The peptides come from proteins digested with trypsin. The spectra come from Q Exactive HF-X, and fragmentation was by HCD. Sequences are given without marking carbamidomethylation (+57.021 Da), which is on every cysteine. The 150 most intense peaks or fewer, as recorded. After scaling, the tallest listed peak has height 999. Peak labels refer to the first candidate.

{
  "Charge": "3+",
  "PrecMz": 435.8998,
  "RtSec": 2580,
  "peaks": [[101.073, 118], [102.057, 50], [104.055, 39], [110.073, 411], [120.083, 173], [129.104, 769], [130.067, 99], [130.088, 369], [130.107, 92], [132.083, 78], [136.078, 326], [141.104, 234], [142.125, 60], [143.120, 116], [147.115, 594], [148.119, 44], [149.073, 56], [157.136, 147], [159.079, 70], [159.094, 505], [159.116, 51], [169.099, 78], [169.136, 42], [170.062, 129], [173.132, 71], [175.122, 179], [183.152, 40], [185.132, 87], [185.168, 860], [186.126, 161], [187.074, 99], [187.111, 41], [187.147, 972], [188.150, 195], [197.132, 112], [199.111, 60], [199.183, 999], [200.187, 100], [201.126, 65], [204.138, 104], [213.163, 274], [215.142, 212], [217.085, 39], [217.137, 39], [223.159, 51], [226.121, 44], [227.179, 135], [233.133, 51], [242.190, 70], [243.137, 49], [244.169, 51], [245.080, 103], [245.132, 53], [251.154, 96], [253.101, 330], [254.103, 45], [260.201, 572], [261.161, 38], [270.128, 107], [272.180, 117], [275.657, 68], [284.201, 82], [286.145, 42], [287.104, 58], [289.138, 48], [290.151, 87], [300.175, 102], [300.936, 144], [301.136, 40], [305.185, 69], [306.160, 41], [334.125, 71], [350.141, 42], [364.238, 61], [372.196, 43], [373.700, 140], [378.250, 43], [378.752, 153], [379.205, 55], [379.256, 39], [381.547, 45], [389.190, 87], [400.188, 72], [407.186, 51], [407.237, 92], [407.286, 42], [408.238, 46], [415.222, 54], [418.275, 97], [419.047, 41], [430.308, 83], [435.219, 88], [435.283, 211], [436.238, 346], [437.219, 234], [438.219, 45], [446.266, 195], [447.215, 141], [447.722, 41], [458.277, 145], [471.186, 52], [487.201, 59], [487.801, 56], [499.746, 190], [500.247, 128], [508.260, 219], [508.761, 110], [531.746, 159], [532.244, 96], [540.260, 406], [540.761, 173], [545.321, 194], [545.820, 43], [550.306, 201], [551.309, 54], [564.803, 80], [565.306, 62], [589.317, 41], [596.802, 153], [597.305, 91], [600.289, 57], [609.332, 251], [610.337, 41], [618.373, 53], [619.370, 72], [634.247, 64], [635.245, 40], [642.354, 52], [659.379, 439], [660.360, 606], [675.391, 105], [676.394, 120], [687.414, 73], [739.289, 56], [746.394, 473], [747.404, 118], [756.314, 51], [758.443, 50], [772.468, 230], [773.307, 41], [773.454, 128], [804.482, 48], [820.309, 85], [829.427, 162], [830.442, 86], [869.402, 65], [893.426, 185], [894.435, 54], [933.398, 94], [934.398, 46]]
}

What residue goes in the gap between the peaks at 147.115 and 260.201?
Taking the difference yields 113.086, in agreement with leucine or isoleucine (L/I), residue mass 113.084.

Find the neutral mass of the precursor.
1304.678 Da = 3 × (m/z − 1.00728).

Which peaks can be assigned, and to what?
| m/z | ion |
|---|---|
| 147.115 | y1 |
| 260.201 | y2 |
| 446.266 | y4 |
| 609.332 | y5 |
| 746.394 | y6 |
| 373.700 | y6++ |
| 893.426 | y7 |
| 447.215 | y7++ |
| 540.260 | y8++ |
| 596.802 | y9++ |
| 227.179 | b2 |
| 129.104 | y1-H2O |
| 130.088 | y1-NH3 |
| 242.190 | y2-H2O |
| 829.427 | y7-CH4SO |
| 415.222 | y7-CH4SO++ |
| 508.260 | y8-CH4SO++ |
| 531.746 | y8-NH3++ |
| 564.803 | y9-CH4SO++ |
| 199.183 | a2 |
| 350.141 | internal YGE |
| 471.186 | internal WM[+15.9949]H |
| 487.201 | internal HYGE |
| 102.057 | imm(E) |
| 104.055 | imm(M) |
| 110.073 | imm(H) |
| 136.078 | imm(Y) |
| 159.094 | imm(W) |
| 130.107 | y1-H2O 13C |
| 148.119 | y1 13C |
| 200.187 | a2 13C |
| 508.761 | y8-CH4SO++ 13C |
| 532.244 | y8-NH3++ 13C |
| 540.761 | y8++ 13C |
| 565.306 | y9-CH4SO++ 13C |
| 597.305 | y9++ 13C |
| 610.337 | y5 13C |
| 747.404 | y6 13C |
| 894.435 | y7 13C |

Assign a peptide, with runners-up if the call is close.
IIWM[+15.9949]HYGELK
How sure: confident

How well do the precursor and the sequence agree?
Calculated m/z: 435.8935; error: +14.4 ppm.

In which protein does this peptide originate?
Teichoic acid ABC transporter ATP-binding protein (CNY62_01045, A0A1D2LZJ6, Brochothrix thermosphacta), residues 213 to 222 (shared; other genes: 1).

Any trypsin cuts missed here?
None present.